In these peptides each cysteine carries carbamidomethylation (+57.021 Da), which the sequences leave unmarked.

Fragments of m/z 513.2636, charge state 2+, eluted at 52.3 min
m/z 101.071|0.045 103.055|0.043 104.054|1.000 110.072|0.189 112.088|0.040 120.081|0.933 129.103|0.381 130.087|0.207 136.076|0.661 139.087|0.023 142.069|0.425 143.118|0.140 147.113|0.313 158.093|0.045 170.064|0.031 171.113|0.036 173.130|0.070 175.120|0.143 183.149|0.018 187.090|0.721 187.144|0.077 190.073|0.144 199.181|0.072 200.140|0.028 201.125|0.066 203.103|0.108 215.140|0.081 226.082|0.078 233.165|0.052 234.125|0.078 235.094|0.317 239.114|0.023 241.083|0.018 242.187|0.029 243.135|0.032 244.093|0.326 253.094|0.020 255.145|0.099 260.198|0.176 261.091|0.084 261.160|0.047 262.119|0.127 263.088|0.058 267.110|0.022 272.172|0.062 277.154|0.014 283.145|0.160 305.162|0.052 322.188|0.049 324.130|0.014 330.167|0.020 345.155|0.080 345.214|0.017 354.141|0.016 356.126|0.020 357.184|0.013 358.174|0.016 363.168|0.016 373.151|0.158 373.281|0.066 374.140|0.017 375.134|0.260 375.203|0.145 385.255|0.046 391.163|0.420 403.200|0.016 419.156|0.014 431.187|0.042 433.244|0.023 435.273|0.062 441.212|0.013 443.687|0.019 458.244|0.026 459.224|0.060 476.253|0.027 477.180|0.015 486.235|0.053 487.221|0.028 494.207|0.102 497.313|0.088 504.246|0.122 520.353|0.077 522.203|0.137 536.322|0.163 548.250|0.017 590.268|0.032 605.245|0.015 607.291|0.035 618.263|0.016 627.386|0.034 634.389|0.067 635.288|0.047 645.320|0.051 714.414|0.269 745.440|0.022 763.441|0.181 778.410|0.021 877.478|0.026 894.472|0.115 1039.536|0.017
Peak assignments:
| m/z | ion |
|---|---|
| 147.113 | y1 |
| 260.198 | y2 |
| 373.281 | y3 |
| 520.353 | y4 |
| 634.389 | y5 |
| 763.441 | y6 |
| 894.472 | y7 |
| 263.088 | b2 |
| 129.103 | y1-18 |
| 130.087 | y1-17 |
| 242.187 | y2-18 |
| 235.094 | a2 |
| 373.151 | internal ENF-18 |
| 375.134 | internal MEN |
| 375.203 | internal NFL |
| 391.163 | internal ENF |
| 504.246 | internal ENFL |
| 522.203 | internal MENF |
| 104.054 | M immonium |
| 120.081 | F immonium |
Suggested sequence: MMENFLIK
Estimated confidence: 0.99
Modified residues: none
Calculated monoisotopic mass: 1024.5086 Da
Mass error: +4.0 ppm
Share of listed intensity explained: 46%
Cleavages seen: 7 of 7
Protein: Glycosyl transferase family 1 domain-containing protein (HMPREF9195_00271, A0AA87TFI0)
Protein positions: 136-143
Residues the ladder does not order: none

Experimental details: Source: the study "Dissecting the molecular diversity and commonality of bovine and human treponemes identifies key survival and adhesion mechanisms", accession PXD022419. The sample: material: cell pellet. Digestion protease: trypsin. MS/MS acquired on Q Exactive.